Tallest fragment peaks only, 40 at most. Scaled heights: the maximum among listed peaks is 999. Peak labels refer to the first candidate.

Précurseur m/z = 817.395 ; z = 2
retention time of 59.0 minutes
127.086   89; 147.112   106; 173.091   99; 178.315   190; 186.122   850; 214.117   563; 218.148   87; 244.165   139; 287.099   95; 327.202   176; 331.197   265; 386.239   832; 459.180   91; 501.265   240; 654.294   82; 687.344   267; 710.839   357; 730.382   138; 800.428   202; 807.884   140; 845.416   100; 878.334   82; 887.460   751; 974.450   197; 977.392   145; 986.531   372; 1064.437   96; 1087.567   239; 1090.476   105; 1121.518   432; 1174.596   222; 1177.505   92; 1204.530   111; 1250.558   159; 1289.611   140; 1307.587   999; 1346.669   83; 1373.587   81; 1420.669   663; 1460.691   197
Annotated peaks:
147.11	y_1
244.17	y_2
331.20	y_3
730.38	y_6
845.42	y_7
974.45	y_8
1121.52	y_9
1250.56	y_10
1307.59	y_11
654.29	y_11^2+
1420.67	y_12
710.84	y_12^2+
214.12	b_2
327.20	b_3
1204.53	b_10
1373.59	b_12-NH3
186.12	a_2
First choice: NVLGEFEDYHVSPK
Conf.: very high
Mods: none
Monoisotopic mass: 1632.7784 Da
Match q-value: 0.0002
Neutral mass: 1632.775 Da

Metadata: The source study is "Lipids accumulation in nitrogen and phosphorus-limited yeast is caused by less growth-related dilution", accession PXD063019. Species in the dataset: Yarrowia lipolytica and Rhodotorula toruloides. Sample conditions: strain: IFO0880; material: cells; method: label-free data-dependent acquisition, Orbitrap Fusion Lumos. Protein digestion was performed with trypsin. Frag. method: HCD.